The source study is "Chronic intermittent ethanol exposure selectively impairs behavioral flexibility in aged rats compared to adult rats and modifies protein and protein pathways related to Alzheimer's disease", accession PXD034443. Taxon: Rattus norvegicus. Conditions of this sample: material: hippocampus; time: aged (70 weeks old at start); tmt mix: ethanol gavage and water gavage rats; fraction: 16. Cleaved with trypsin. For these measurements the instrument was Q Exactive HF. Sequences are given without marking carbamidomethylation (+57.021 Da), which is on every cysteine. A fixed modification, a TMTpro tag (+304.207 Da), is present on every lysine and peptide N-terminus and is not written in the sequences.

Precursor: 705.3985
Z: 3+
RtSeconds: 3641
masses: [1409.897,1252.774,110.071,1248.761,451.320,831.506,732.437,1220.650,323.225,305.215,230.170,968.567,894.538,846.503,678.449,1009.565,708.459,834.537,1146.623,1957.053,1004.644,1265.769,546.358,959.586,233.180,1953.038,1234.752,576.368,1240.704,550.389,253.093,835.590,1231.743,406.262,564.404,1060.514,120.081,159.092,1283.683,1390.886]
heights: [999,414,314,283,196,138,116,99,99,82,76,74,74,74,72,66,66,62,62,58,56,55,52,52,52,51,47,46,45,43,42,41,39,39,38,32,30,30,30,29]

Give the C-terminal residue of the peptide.
The residue is lysine (K).

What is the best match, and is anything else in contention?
{"IGAWVHHDWGTVK": 0.99}

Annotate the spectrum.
{"451.320": "y1", "550.389": "y2", "708.459": "y4", "894.538": "y5", "1009.565": "y6", "1146.623": "y7", "1283.683": "y8", "546.358": "b3", "732.437": "b4", "831.506": "b5", "968.567": "b6", "1220.650": "b8", "110.071": "immonium H", "159.092": "immonium W", "305.215": "whole tag"}
Probable second peptide in the scan: TGLGVNLK/2 at m/z 705.45, with y2 564.404, b3 576.368, y3 678.449, y5 834.537, b6 846.503, b7 959.586, y7 1004.644